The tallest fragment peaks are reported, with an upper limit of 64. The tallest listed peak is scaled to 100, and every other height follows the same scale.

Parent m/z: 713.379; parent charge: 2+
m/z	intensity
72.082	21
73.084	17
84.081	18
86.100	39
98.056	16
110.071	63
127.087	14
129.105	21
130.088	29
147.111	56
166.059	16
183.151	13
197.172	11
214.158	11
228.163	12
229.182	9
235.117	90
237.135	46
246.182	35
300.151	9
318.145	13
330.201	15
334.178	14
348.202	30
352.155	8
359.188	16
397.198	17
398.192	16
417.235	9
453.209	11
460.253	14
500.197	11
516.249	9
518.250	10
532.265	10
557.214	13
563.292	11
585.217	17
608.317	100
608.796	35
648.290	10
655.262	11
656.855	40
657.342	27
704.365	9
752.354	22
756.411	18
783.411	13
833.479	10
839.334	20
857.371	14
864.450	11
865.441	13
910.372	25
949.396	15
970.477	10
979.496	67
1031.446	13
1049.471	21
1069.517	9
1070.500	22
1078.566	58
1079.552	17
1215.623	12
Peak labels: y_1 at 147.111, y_2 at 246.182, y_9 at 979.496, y_10 at 1078.566, y_11 at 1215.623, y_11²⁺ at 608.317, y_12²⁺ at 656.855, b_3 at 348.202, y_1-H2O at 129.105, y_1-NH3 at 130.088, b_3-H2O at 330.201, b_10-H2O at 1049.471, a_2 at 183.151, precursor-H2O²⁺ at 704.365, internal PH at 235.117, internal HV at 237.135, internal HVDT at 453.209, immonium V at 72.082, immonium K-NH3 at 84.081, immonium H at 110.071, y_10 iso1 at 1079.552
Top hit: IPHVDTSDTTLVK
Posterior probability: 99%
Monoisotopic mass: 1424.7511 Da
Matched intensity: 55%
Backbone bonds with an ion: 6 of 12
Species: Apis mellifera
Specificity: one end was not made by the enzyme

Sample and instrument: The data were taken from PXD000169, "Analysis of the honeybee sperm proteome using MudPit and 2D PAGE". Sample species: Apis mellifera. The study catalogues the proteins of honeybee sperm. Sperm was separated from seminal fluid of pooled ejaculates from sexually mature males and analysed by 2D PAGE with LC-MS of spots and by gel-free MudPIT. The digestion used trypsin.